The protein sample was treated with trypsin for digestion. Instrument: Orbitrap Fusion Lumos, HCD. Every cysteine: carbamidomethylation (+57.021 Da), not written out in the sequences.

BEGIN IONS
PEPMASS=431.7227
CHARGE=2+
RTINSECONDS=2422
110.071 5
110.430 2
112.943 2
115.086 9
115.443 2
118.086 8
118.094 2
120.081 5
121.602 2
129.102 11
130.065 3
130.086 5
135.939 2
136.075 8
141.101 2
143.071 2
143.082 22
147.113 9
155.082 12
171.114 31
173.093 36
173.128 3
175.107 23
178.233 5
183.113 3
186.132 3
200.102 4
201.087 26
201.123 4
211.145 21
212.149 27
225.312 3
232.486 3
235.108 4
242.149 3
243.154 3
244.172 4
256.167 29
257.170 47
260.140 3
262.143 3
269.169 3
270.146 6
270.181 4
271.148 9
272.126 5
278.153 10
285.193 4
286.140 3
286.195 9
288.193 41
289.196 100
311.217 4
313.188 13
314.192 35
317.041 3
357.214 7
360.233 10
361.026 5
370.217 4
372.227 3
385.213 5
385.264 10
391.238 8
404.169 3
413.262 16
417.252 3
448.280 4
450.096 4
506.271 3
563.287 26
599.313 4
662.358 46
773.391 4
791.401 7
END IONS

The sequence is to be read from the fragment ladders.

A precursor at m/z 431.7227 with charge 2+ means a neutral mass of 861.431 Da.

y-ion series, C-terminus onward, starting at 19.018 (water plus a proton):
y1 147.113: +128.095 = K
y2 278.153: +131.040 = M
y3 391.238: +113.085 = L/I
y4 506.271: +115.033 = D
y5 563.287: +57.016 = G
y6 662.358: +99.071 = V
y7 791.401: +129.043 = E
From the last y ion up to MH+: 71.04 = A

It matches AEVGDIMK, which is 861.427 Da by calculation. The steps do not tell L from I, so the letters chosen there are not shown by the ladders.

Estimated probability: 99%
Ion assignments: y6 (662.358), a2 (173.093), y5 (563.287), b2 (201.087), y1-H2O (129.102), y2 (278.153), y1 (147.113), y3 (391.238), y7 (791.401), y1-NH3 (130.086), int(VGD) (272.126), y7-H2O (773.391), y4 (506.271), int(EVG) (286.140)